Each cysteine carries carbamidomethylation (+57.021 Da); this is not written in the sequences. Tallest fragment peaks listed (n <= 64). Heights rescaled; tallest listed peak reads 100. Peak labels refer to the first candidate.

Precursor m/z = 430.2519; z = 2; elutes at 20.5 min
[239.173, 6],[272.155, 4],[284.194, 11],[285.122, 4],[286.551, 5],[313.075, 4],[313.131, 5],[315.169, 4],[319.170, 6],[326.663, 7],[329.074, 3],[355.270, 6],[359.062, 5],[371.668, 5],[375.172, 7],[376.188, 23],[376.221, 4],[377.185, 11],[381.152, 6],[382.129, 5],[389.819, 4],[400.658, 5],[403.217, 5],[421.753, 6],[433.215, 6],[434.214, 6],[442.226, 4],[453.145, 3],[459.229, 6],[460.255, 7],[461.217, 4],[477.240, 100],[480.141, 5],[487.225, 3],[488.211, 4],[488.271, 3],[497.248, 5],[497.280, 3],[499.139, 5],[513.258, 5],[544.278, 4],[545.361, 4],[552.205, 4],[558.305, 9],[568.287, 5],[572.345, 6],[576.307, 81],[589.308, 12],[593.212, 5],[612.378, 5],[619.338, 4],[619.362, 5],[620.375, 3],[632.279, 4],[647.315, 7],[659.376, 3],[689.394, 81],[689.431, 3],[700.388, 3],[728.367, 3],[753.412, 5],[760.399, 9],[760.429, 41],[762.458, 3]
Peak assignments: {"284.194": "b3", "319.170": "y3", "376.188": "y4", "459.229": "y5-H2O", "477.240": "y5", "558.305": "y6-H2O", "576.307": "y6", "689.394": "y7", "760.429": "y8"}
Top hit: VAIVTGGSR
Confidence in the match: 0.65
Not ruled out: VALVTGGSR (0.35)
Leucine and isoleucine cannot be told apart here.
Observed mass: 858.489 Da

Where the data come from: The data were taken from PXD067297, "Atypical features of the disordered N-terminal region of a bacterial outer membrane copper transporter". Taxon: Caulobacter vibrioides NA1000. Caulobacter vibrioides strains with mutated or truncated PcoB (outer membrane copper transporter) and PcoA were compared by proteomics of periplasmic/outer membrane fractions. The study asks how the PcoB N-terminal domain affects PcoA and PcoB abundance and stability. Conditions of this sample: strain: NA1000; medium: PYE. Proteins were digested with trypsin. The instrument in this experiment was timsTOF Pro.